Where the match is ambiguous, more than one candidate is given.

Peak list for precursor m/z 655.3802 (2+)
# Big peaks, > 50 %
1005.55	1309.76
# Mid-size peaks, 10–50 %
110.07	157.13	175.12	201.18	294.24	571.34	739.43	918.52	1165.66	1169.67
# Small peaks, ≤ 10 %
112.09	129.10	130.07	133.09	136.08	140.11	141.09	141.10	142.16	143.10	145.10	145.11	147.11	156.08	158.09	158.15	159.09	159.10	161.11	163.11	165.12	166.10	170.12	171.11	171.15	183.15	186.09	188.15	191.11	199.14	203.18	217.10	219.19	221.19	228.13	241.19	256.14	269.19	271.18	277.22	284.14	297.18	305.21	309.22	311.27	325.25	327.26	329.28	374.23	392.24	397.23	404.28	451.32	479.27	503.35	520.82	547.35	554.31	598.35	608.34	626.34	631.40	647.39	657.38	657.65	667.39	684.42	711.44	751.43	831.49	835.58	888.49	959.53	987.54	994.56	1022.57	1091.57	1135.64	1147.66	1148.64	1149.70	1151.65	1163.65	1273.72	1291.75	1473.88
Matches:
* (itraq8)-SSFLPWIR	confident
PTMs: an iTRAQ 8-plex tag on the N-terminus
Formula: C56[13C]7H96N15[15N]O14
Theoretical neutral mass: 1308.7497 Da
Matched intensity: 39%
Cleavages seen: 6 of 7
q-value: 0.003
Neutral mass: 1308.746 Da
Termini: one end was not made by the enzyme
Order not shown by the fragments: P5-W6
Identified fragments: 1309.76 parent | 739.43 b_4 | 175.12 y_1 | 918.52 y_7 | 571.34 y_4 | 554.31 y_4-NH3 | 626.34 b_3 | 392.24 b_1 | 305.21 intact tag | 831.49 y_6 | 1022.57 b_6 | 684.42 y_5 | 598.35 a_3 | 608.34 b_3-H2O | 271.18 y_2-NH3 | 159.09 imm(W) | 479.27 b_2 | 994.56 a_6 | 158.09 y_1-NH3 | 112.09 imm(R-NH3) | 1135.64 b_7 | 667.39 y_5-NH3

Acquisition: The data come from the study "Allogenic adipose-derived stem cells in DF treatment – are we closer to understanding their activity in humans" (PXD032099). Source species: Homo sapiens. The sample was digested using trypsin. MS/MS acquired on Q Exactive. These are deconvoluted peaks, so an ion of higher charge, the precursor included, can appear at its 1+ m/z.